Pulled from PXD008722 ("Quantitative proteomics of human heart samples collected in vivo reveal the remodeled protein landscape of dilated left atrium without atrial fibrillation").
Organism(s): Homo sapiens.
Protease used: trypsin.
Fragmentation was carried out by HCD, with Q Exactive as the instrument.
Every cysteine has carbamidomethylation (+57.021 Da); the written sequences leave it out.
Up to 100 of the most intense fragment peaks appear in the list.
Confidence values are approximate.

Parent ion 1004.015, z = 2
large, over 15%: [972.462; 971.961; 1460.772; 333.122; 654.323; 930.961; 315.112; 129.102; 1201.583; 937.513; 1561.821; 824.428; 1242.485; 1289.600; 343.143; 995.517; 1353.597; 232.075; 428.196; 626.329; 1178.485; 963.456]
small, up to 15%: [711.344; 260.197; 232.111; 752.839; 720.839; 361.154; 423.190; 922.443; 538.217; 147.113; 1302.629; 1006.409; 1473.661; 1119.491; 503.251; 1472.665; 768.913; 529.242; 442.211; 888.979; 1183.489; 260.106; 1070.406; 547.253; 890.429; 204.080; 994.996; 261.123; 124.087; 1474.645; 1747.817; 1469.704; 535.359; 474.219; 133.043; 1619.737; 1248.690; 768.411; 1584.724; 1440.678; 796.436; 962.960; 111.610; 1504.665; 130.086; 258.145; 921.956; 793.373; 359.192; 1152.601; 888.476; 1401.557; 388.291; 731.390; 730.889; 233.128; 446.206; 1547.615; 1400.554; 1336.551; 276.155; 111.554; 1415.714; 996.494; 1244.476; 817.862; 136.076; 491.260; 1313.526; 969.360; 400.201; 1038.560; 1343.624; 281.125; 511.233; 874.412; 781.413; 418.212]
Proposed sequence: CATITPDEARVEEFKLK (0.99)
Mods: only the fixed ones
Molecular formula: C87H143N23O29S
Calculated monoisotopic mass: 2006.0143 Da
Cleavages seen: 10 of 16
Species: Homo sapiens
Precursor neutral mass: 2006.015 Da
Order not shown by the fragments: C1-A2, P6-D7, E8-E12
Identified fragments: 147.113 -> y1, 260.197 -> y2, 388.291 -> y3, 535.359 -> y4, 1248.690 -> y10, 1460.772 -> y12, 730.889 -> y12++, 1561.821 -> y13, 781.413 -> y13++, 888.476 -> y15++, 232.075 -> b2, 333.122 -> b3, 446.206 -> b4, 547.253 -> b5, 1343.624 -> b12, 1472.665 -> b13, 1619.737 -> b14, 1747.817 -> b15, 874.412 -> b15++, 930.961 -> b16++, 129.102 -> y1-H2O, 130.086 -> y1-NH3, 315.112 -> b3-H2O, 428.196 -> b4-H2O, 529.242 -> b5-H2O, 921.956 -> b16-H2O++, 922.443 -> b16-NH3++, 133.043 -> a1, 204.080 -> a2, 418.212 -> a4, 731.390 -> y12++ iso1, 888.979 -> y15++ iso1, 1473.661 -> b13 iso1